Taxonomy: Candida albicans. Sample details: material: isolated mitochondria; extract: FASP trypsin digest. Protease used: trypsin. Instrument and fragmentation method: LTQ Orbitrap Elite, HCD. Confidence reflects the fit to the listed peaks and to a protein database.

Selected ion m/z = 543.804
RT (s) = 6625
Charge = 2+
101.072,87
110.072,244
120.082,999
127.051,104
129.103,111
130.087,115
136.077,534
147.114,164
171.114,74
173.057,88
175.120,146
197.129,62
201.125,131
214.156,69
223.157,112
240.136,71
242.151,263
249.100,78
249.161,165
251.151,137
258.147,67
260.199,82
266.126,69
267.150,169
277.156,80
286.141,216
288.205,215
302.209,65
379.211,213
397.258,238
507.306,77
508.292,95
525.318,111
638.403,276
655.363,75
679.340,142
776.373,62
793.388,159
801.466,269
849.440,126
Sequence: GDLYIQHIK (confidence 99%)
Share of listed intensity explained: 46%
Bonds covered: 7 of 8
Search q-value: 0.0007
Organism: Candida albicans
Annotation: 101.072 (immonium Q) | 110.072 (immonium H) | 129.103 (y1-H2O) | 130.087 (y1-NH3) | 136.077 (immonium Y) | 147.114 (y1) | 173.057 (b2) | 258.147 (a3) | 260.199 (y2) | 286.141 (b3) | 379.211 (int(IQH)) | 397.258 (y3) | 507.306 (y4-H2O) | 508.292 (y4-NH3) | 525.318 (y4) | 638.403 (y5) | 801.466 (y6)